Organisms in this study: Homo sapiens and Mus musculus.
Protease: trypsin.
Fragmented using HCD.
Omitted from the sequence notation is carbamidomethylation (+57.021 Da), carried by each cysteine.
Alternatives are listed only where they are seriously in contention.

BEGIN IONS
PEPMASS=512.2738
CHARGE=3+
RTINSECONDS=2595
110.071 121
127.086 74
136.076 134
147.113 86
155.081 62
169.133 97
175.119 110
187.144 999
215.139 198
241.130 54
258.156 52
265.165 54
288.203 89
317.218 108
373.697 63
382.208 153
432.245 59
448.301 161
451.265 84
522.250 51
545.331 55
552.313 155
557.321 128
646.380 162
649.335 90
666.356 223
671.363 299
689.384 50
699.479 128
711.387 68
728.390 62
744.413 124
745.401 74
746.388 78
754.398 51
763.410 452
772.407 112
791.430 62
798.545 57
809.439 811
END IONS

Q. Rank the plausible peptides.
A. TRWLNTPNTYLR
Assignment confidence: 0.99
Also possible: none

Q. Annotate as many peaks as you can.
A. {"763.410": "y6", "671.363": "b5", "666.356": "y5", "552.313": "y4", "382.208": "y6^2", "136.076": "immonium Y", "557.321": "b4", "744.413": "a6", "772.407": "b6", "175.119": "y1", "649.335": "y5-17", "288.203": "y2", "451.265": "y3", "746.388": "y6-17", "745.401": "y6-18", "373.697": "y6-17^2", "241.130": "b2-17", "258.156": "b2", "754.398": "b6-18"}

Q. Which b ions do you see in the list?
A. b2, b4, b5 and b6.

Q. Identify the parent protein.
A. Beta-adducin (ADD2, P35612, Homo sapiens), residues 431 to 442; number of other genes with the same peptide: 1.

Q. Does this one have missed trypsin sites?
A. The enzyme failed to cut after R2, giving a count of 1.